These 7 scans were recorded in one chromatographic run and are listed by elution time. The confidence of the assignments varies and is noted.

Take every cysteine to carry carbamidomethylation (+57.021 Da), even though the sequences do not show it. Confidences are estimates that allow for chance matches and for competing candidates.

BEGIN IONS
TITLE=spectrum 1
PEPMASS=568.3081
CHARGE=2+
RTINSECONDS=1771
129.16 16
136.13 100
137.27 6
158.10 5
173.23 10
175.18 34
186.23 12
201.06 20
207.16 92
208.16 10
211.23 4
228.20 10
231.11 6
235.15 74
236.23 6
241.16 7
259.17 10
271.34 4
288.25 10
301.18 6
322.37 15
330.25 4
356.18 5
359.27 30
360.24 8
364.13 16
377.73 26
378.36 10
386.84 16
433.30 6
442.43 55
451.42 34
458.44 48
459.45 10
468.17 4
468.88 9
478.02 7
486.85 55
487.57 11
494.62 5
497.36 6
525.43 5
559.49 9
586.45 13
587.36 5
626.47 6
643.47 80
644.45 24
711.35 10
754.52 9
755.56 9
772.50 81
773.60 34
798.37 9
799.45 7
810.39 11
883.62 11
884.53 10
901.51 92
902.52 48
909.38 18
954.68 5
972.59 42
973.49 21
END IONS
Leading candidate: YAEEGKVALR (99%)
Fragment annotation:
- 901.51: y8
- 207.16: a2
- 772.50: y7
- 643.47: y6
- 235.15: b2
- 486.85: y9++
- 902.52: y8 isotope
- 458.44: y4
- 972.59: y9
- 773.60: y7 isotope
- 175.18: y1
- 451.42: y8++
- 359.27: y3
- 644.45: y6 isotope
- 973.49: y9 isotope
- 364.13: b3
- 386.84: y7++
- 322.37: y6++
- 586.45: y5
- 883.62: y8-H2O
- 459.45: y4 isotope
- 288.25: y2
- 559.49: prec-H2O++
- 755.56: y7-NH3
- 754.52: y7-H2O
- 360.24: y3 isotope
- 626.47: y6-NH3
- 587.36: y5 isotope
- 158.10: y1-NH3
- 954.68: y9-H2O
- 271.34: y2-NH3

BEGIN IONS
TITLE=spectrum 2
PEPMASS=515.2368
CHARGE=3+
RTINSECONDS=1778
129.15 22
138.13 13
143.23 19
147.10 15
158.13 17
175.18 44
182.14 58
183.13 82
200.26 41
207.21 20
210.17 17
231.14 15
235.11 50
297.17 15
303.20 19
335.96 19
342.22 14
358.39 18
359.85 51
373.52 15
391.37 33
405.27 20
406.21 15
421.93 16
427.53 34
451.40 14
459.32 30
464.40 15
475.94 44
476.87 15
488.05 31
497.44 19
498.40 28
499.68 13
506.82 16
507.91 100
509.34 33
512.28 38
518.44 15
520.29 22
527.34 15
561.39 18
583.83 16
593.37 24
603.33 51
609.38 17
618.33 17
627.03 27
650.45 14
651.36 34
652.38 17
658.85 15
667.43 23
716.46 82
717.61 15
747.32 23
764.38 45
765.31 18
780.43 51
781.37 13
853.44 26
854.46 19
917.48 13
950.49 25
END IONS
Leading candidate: QVMGNPHIM(+15.99)ESER (98%)
Fragment annotation:
- 507.91: y8++
- 780.43: y6
- 764.38: b7
- 175.18: y1
- 200.26: a2
- 509.34: prec-H2O+++
- 391.37: y3
- 459.32: y7++
- 593.37: y10++
- 667.43: y5
- 520.29: y4
- 765.31: b7 isotope
- 609.38: b6-H2O
- 210.17: b2-H2O
- 158.13: y1-NH3
- 658.85: y11++
- 342.22: b3-NH3
- 781.37: y6 isotope
- 917.48: y7

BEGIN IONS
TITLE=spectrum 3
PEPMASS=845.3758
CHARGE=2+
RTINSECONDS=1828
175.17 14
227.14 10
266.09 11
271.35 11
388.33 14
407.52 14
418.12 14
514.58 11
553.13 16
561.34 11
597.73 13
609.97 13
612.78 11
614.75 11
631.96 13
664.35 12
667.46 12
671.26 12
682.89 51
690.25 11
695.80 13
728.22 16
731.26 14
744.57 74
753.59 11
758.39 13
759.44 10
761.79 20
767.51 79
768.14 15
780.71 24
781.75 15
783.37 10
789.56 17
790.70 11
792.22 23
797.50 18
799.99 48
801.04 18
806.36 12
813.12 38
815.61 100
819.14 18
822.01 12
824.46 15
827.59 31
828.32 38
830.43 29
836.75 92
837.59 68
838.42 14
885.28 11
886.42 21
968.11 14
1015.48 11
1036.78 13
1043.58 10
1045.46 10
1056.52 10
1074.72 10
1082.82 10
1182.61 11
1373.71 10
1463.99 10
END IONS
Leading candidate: unknown

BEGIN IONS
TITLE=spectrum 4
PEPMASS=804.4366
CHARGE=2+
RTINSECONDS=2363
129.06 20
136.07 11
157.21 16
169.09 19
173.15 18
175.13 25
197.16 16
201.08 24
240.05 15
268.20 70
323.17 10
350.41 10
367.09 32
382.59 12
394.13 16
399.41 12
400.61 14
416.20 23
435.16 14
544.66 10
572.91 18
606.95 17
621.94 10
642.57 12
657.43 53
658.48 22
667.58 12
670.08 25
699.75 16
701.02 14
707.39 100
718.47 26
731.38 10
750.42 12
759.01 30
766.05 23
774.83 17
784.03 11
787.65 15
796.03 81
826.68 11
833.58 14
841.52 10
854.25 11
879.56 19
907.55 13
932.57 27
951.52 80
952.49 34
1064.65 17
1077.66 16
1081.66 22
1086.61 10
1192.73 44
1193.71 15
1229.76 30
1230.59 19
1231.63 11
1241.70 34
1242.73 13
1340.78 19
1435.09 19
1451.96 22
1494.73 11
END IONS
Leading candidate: (-17.03)-QRVPVICDLKPSGR (99%)
Fragment annotation:
- 951.52: b8
- 268.20: b2
- 657.43: y6
- 1192.73: b10
- 952.49: b8 isotope
- 1241.70: y11
- 367.09: b3
- 932.57: y8
- 175.13: y1
- 416.20: y4
- 1340.78: y12
- 572.91: y10++
- 1064.65: b9
- 157.21: y1-H2O
- 1193.71: b10 isotope
- 1242.73: y11 isotope

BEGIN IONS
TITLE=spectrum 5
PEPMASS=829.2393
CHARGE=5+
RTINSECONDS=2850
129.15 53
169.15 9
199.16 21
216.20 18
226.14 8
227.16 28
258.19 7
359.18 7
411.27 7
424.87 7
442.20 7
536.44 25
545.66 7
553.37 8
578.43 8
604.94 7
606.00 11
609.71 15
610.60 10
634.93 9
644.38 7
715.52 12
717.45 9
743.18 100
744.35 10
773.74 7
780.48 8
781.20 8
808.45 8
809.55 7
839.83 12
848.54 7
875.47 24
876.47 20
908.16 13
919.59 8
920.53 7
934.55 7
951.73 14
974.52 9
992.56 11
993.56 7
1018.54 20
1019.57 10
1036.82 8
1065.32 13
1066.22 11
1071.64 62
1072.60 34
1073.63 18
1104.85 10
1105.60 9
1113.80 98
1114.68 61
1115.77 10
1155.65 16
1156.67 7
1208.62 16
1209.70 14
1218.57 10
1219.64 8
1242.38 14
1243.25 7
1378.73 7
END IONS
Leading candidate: SKPEPSPKPDQLELLGSLPGGLSHGLEAVHPVCAGVELAR (99%)
Fragment annotation:
- 743.18: y22+++
- 1113.80: y22++
- 1071.64: y10
- 1072.60: y10 isotope
- 536.44: y10++
- 875.47: y8
- 199.16: b2-NH3
- 216.20: b2
- 1208.62: y11
- 1155.65: b23-H2O++
- 1242.38: y25++
- 1209.70: y11 isotope
- 951.73: y18++
- 1065.32: y21++
- 908.16: y17++
- 715.52: y7
- 1104.85: y22-H2O++
- 974.52: y9
- 717.45: b13++
- 780.48: y23+++
- 1036.82: y20++
- 604.94: y11++
- 442.20: b4
- 1378.73: y13
- 644.38: y6
- 359.18: y3

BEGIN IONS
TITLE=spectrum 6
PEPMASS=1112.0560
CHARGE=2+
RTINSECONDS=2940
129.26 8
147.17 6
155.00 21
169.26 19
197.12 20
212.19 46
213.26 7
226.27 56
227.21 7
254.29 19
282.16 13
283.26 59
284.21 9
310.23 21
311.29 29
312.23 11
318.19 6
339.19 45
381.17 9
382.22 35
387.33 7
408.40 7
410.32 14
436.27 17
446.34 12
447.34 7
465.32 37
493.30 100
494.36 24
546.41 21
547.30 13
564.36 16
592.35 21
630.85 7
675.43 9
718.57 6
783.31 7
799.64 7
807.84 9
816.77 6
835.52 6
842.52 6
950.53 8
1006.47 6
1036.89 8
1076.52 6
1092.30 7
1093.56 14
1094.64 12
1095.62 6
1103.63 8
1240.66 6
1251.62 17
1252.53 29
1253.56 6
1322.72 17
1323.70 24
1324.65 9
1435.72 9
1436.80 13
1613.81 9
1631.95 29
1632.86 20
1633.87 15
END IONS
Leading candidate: (-17.03)-QAVGPGVPVLAGTGSNCTQEAVK (99%)
Fragment annotation:
- 493.30: b6
- 339.19: b4
- 465.32: a6
- 1631.95: y16
- 311.29: a4
- 494.36: b6 isotope
- 155.00: a2
- 592.35: b7
- 254.29: a3
- 1322.72: y13
- 436.27: b5
- 1251.62: y12
- 564.36: a7
- 1093.56: y10
- 282.16: b3
- 446.34: y4
- 675.43: y6
- 1613.81: y16-H2O
- 1435.72: y14
- 129.26: y1-H2O
- 408.40: a5
- 147.17: y1
- 835.52: y7
- 1076.52: y10-NH3
- 718.57: y14++

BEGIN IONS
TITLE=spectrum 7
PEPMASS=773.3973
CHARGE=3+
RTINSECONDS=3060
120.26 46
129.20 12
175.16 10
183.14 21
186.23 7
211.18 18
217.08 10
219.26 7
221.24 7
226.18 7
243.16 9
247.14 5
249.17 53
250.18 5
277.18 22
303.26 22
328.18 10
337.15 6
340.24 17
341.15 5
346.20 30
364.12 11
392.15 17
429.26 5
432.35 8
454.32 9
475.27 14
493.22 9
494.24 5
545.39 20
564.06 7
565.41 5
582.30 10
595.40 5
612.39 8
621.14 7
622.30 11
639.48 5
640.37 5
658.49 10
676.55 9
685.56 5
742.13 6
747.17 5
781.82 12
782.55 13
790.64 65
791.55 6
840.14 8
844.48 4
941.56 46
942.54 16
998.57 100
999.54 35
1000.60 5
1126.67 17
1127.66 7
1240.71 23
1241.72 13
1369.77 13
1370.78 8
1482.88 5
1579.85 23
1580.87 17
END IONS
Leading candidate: unassigned

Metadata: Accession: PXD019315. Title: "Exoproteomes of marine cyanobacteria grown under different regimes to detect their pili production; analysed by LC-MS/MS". Sampled organism(s): Synechococcus sp. The study asks whether a type IV pilus helps marine picocyanobacteria stay suspended in the water column. Exoproteomes and cellular proteomes of wild-type Synechococcus sp. WH7803 were compared with a pili deletion mutant grown in ASW medium under optimal conditions. Culture supernatants filtered (0.22 µm) and TCA-precipitated; cell pellets in LDS buffer; short SDS-PAGE, in-gel trypsin digestion; nanoLC (Ultimate 3000) Orbitrap Fusion MS/MS; MaxQuant LFQ. Experimental condition: strain: WH7803; genotype: wild type; medium: ASW medium. Protease used: trypsin. Note that the data were acquired on Orbitrap Fusion with HCD fragmentation. Fragment m/z values are accurate only to about 0.5.